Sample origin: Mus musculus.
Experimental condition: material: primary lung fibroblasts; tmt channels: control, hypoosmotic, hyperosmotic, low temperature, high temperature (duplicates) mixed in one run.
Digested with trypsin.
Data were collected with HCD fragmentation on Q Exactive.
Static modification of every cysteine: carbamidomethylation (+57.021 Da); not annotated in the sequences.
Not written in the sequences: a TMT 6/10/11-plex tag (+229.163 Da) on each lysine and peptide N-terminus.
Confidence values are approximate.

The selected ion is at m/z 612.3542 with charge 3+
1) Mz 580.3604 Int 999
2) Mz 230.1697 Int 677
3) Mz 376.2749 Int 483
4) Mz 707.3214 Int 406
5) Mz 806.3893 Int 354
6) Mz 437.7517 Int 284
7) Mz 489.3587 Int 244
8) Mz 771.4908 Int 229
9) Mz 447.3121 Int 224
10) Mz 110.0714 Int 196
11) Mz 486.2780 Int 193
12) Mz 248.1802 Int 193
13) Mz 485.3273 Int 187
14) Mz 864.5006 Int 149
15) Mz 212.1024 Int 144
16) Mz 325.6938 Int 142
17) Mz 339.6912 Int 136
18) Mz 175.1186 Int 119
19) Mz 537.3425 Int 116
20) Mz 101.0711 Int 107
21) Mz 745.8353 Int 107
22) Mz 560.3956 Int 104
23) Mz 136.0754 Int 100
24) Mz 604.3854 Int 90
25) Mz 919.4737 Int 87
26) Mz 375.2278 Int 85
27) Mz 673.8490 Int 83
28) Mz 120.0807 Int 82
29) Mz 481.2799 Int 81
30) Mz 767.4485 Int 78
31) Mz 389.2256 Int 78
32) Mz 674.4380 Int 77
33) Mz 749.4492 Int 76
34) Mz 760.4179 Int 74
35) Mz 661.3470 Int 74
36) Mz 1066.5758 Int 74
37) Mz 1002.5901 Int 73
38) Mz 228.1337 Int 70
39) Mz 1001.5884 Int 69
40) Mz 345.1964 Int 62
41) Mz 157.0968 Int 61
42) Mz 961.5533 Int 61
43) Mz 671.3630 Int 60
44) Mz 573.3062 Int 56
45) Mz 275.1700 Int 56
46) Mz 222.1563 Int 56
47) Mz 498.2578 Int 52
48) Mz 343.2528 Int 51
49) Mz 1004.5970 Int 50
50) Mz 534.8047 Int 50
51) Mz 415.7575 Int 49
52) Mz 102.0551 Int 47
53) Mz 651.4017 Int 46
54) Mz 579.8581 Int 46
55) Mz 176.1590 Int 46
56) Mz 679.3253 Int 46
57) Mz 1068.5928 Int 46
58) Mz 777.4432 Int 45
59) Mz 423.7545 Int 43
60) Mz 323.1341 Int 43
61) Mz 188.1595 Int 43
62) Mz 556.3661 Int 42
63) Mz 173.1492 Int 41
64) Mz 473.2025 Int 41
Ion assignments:
| m/z | ion |
|---|---|
| 376.2749 | y1 +K |
| 489.3587 | y2 +I |
| 604.3854 | y3 +D |
| 767.4485 | y4 +Y |
| 864.5006 | y5 +P |
| 961.5533 | y6 +P |
| 481.2799 | y6++ |
| 275.1700 | b2++ +YR |
| 339.6912 | b3++ +E |
| 777.4432 | b4 +V |
| 389.2256 | b4++ |
| 437.7517 | b5++ +P |
| 486.2780 | b6++ +P |
| 1068.5928 | b7 +P |
| 534.8047 | b7++ |
| 673.8490 | b9++ +YD |
| 661.3470 | b3-NH3 |
| 760.4179 | b4-NH3 |
| 749.4492 | a4 |
| 473.2025 | PPYD internal |
| 102.0551 | immonium E |
| 136.0754 | immonium Y |
| 230.1697 | intact tag |
Match: YREVPPPYDIK
Est. probability: 99%
Mods: only the fixed ones; Formula: C81[13C]8H137N17[15N]2O22; Mass error: +0.7 ppm; Share of listed intensity explained: 39%; Bonds covered: 9 of 10; From protein: E3 ubiquitin-protein ligase RBBP6 (Rbbp6, P97868); Residues: 800-810; Precursor neutral mass: 1834.041 Da; Order taken from the database: Y1-R2